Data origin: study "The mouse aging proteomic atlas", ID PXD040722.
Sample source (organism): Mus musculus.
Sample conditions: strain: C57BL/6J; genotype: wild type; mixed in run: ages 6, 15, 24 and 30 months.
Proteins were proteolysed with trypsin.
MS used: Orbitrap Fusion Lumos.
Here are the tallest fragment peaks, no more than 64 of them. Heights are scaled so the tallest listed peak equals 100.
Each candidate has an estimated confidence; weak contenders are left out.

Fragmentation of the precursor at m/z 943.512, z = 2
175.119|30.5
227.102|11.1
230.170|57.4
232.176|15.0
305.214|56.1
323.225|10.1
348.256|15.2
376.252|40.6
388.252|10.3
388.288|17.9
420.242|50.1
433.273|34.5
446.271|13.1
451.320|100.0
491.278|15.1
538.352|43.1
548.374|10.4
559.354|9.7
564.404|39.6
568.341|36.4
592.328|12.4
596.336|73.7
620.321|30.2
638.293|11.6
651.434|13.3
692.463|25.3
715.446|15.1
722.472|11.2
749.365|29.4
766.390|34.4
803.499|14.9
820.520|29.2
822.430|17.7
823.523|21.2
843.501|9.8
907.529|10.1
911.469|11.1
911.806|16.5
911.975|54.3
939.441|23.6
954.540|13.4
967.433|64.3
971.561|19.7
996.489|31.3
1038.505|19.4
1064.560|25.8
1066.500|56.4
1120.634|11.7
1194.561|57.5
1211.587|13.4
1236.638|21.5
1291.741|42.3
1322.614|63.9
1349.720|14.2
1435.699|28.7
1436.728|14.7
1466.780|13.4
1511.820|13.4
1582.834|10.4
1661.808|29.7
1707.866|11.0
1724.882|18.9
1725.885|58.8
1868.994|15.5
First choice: [TMTpro]-DAEEW[Dioxidation]VQQLK[TMTpro]
Match confidence: 90%
Alternative assignments: nothing close
Theoretical neutral mass: 1885.0078 Da
Cleavages seen: 9 of 9
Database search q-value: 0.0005
Precursor neutral mass: 1885.009 Da
Labelled peaks: 451.32 y1; 564.40 y2; 692.46 y3; 820.52 y4; 1466.78 y9; 420.24 b1; 491.28 b2; 620.32 b3; 749.37 b4; 967.43 b5; 1066.50 b6; 1194.56 b7; 1322.61 b8; 1435.70 b9; 803.50 y4-NH3; 1120.63 y6-NH3; 592.33 a3; 939.44 a5; 1038.51 a6; 305.21 tag ion